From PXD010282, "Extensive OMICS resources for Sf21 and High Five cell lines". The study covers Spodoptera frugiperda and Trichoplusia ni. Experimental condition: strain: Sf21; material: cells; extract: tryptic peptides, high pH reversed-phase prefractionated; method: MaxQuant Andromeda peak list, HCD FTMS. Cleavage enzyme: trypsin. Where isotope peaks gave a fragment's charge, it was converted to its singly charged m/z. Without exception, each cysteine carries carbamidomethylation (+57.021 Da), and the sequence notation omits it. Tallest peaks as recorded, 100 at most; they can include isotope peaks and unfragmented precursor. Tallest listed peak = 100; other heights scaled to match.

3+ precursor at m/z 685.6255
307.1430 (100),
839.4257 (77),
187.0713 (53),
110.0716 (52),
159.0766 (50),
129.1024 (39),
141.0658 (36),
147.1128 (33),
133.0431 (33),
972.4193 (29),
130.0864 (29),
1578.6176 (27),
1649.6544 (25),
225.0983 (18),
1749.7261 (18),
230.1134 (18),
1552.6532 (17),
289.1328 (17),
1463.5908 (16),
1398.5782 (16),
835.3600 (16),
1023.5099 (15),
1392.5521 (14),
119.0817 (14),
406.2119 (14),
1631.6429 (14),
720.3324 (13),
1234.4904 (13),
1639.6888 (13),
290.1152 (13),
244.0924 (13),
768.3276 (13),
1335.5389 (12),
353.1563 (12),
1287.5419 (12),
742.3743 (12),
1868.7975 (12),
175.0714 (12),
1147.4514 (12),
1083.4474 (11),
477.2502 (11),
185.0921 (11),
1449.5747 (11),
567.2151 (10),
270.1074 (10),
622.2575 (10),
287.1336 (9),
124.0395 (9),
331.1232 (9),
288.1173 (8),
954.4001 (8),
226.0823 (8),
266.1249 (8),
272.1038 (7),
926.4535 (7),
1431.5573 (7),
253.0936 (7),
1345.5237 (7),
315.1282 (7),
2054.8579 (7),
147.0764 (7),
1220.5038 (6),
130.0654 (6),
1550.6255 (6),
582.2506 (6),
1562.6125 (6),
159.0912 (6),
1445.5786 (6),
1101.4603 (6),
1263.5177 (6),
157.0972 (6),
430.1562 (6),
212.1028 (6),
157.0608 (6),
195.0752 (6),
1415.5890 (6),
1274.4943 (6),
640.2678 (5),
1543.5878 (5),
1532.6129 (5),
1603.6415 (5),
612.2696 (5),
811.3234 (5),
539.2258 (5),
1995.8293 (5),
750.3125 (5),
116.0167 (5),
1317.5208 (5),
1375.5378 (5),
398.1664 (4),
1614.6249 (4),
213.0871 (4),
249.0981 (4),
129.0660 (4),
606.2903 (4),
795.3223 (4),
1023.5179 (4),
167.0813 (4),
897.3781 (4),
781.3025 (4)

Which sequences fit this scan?
#1 GETQSHQWEHDNEAVCK: 0.99

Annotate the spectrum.
110.07,Imm-H
129.10,y_1-H2O+
130.09,y_1-NH3+
133.04,Imm-C(cam)
147.11,y_1+
159.08,a_2+
159.09,Imm-W
187.07,b_2+
212.10,TQ-H2O internal
225.10,SH internal
226.08,NE-H2O internal
230.11,TQ internal
244.09,NE internal
253.09,HD internal
266.12,HQ internal
270.11,b_3-H2O+
288.12,b_3+
289.13,y_2-H2O+
290.12,y_2-NH3+
307.14,y_2+
315.13,NEA internal
353.16,QSH internal
398.17,b_4-H2O+
406.21,y_3+
430.16,DNEA internal
477.25,y_4+
606.29,y_5+
612.27,a_6+
622.26,b_6-H2O+
640.27,b_6+
720.33,y_6+
750.31,b_7-H2O+
768.33,b_7+
781.30,b_13-NH3++
835.36,y_7+
954.40,b_8+
972.42,y_8+
1083.45,b_9+
1101.46,y_9+
1220.50,b_10+
1287.54,y_10+
1317.52,b_11-H2O+
1335.54,b_11+
1398.58,y_11-NH3+
1415.59,y_11+
1431.56,b_12-H2O+
1449.57,b_12+
1550.63,a_13+
1552.65,y_12+
1578.62,b_13+
1631.64,b_14-H2O+
1639.69,y_13+
1649.65,b_14+
1749.73,y_14-H2O+
1868.80,y_15+
2054.86,prec+

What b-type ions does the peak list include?
b2, b3, b6, b7, b8, b9, b10, b11, b12, b13 and b14.